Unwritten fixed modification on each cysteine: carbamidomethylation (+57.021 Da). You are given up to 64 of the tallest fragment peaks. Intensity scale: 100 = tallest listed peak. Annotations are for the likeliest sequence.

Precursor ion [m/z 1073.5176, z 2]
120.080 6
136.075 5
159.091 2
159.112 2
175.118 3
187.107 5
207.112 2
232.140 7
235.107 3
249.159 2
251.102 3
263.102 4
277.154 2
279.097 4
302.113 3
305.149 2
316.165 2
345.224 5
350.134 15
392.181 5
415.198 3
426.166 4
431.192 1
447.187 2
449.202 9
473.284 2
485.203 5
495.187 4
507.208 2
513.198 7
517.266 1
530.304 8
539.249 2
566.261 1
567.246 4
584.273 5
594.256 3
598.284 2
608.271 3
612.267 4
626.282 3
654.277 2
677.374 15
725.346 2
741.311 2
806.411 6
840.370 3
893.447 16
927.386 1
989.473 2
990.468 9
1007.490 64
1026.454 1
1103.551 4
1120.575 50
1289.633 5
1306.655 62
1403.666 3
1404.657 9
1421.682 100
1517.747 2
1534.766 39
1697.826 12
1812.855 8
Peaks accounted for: 175.118 (y1) | 232.140 (y2) | 345.224 (y3) | 473.284 (y4) | 530.304 (y5) | 677.374 (y6) | 806.411 (y7) | 893.447 (y8) | 1007.490 (y9) | 1120.575 (y10) | 1306.655 (y11) | 1421.682 (y12) | 1534.766 (y13) | 1697.826 (y14) | 1812.855 (y15) | 187.107 (b2) | 449.202 (b4) | 612.267 (b5) | 725.346 (b6) | 840.370 (b7) | 1026.454 (b8) | 989.473 (y9-H2O) | 990.468 (y9-NH3) | 1103.551 (y10-NH3) | 1289.633 (y11-NH3) | 1403.666 (y12-H2O) | 1404.657 (y12-NH3) | 1517.747 (y13-NH3) | 316.165 (b3-H2O) | 431.192 (b4-H2O) | 594.256 (b5-H2O) | 159.112 (a2) | 584.273 (a5) | 207.112 (int. SF-CO) | 235.107 (int. SF) | 249.159 (int. YI-CO) | 251.102 (int. DY-CO) | 263.102 (int. FD) | 277.154 (int. YI) | 279.097 (int. DY) | 302.113 (int. DW) | 350.134 (int. SFD) | 392.181 (int. DYI) | 415.198 (int. IDW) | 426.166 (int. FDY) | 507.208 (int. DYID) | 513.198 (int. SFDY) | 539.249 (int. FDYI) | 120.080 (imm. F) | 136.075 (imm. Y) | 159.091 (imm. W)
Proposed peptide: VSFDYIDWINSEFGQIGR [99%]
PTMs: none
Theoretical neutral mass: 2145.0167 Da
Share of listed intensity explained: 94%
Bond coverage: 16 of 17
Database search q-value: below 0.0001

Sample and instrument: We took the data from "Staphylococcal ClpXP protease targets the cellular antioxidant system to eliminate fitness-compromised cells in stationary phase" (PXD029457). The biological material was derived from Staphylococcus aureus. Digestion was done with trypsin. The spectra were recorded on Orbitrap Fusion Lumos.